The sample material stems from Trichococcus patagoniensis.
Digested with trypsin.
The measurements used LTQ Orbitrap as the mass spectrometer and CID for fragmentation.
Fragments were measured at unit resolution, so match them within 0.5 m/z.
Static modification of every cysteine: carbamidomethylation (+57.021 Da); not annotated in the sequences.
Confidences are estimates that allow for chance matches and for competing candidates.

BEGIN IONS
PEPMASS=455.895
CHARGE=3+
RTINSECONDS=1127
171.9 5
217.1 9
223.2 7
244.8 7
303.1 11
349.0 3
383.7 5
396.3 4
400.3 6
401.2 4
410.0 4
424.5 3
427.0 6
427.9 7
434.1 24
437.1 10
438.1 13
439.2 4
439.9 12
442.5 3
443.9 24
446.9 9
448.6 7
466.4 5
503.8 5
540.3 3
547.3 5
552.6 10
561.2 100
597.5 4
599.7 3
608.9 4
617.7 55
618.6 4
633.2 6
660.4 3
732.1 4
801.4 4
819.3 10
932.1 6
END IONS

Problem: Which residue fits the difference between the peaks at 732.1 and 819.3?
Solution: The interval measures 87.2 and matches serine (S), residue mass 87.0.

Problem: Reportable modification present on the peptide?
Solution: No, none.

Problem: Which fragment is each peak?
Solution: 217.1: a2; 303.1: y2; 434.1: y3; 503.8: y8++; 547.3: y4; 552.6: y9-NH3++ or y9-H2O++; 561.2: y9++; 617.7: y10++; 732.1: b6; 819.3: b7

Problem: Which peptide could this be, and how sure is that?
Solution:
* MIDRESSLMQR, 99%

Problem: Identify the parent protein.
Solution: Nucleic acid-binding protein (C8U37_101108, A0A2T5IR17), residues 40 to 50.

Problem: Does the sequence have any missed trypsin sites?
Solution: 1 in total, after R4.

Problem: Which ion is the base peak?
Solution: m/z 561.2: y9++, the last 9 residues (DRESSLMQR), charge 2+.